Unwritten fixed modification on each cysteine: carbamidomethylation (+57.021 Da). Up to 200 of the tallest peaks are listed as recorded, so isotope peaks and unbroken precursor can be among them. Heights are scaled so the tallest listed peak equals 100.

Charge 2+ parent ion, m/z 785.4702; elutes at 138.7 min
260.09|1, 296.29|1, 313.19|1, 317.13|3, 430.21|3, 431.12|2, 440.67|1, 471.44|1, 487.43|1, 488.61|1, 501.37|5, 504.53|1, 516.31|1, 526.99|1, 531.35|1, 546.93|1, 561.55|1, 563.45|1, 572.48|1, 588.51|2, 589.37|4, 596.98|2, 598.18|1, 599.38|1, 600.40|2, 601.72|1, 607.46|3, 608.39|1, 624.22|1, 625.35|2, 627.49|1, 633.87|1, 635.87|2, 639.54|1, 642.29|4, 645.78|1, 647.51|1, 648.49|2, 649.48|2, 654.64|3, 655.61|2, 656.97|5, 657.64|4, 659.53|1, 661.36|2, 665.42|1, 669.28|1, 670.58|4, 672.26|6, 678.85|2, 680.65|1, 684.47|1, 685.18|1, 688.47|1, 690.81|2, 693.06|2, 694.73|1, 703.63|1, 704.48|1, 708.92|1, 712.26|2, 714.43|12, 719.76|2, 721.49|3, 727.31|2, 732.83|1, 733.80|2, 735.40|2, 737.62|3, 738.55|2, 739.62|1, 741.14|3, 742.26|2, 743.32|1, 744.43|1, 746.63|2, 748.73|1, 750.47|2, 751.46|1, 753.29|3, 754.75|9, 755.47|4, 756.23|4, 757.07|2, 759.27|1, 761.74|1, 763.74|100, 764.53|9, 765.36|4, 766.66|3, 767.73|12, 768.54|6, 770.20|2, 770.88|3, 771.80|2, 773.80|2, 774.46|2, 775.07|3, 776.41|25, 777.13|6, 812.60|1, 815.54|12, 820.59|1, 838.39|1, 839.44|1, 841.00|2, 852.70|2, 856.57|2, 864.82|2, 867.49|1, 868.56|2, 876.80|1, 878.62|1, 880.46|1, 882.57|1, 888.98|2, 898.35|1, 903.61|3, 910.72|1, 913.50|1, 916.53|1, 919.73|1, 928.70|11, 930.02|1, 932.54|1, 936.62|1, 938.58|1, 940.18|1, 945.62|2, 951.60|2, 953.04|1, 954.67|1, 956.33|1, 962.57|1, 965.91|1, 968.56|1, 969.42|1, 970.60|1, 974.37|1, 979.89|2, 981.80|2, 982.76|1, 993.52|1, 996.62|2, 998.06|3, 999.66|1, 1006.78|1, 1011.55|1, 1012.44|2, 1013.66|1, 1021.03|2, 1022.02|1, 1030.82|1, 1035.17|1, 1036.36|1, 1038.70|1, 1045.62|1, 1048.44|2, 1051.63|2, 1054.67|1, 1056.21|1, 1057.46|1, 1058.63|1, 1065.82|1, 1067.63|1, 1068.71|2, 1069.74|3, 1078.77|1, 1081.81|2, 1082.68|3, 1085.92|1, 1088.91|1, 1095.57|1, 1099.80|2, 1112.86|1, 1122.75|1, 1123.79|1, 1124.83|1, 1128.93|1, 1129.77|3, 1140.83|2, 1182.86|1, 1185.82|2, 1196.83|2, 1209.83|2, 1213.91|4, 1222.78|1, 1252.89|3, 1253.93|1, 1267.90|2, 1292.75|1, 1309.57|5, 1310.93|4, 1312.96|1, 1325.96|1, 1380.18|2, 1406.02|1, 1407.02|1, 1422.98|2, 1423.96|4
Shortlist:
1. ASVVNK[Carbamyl]LTGGVAGLLK - highly likely, 90%
Mods: carbamylation on K6 | Calculated mass: 1568.9250 Da | Bond coverage: 11 of 15 | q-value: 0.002 | Protein's organism: Bacillus subtilis | Measured neutral mass: 1568.926 Da | Residues whose order the peaks leave open: A1-V3, G13-L14
Fragment assignments: y4 (430.21); y5 (501.37); y6 (600.40); y12(2+) (607.46); b6 (642.29); y13(2+) (656.97); y8 (714.43); b7 (755.47); prec-H2O(2+) (776.41); y9 (815.54); b8 (856.57); y10 (928.70); b11 (1069.74); y11-NH3 (1082.68); y11 (1099.80); b12 (1140.83); b14 (1310.93); b15 (1423.96)

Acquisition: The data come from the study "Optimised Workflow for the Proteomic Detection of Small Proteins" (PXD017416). The sample material stems from Bacillus subtilis subsp. subtilis str. 168. Experimental condition: strain: 168 trp+; material: cells; extract: Lys-C digest; method: LTQ Orbitrap Elite, CID. Fragmentation mode: CID. Fragment tolerance: 0.5 m/z.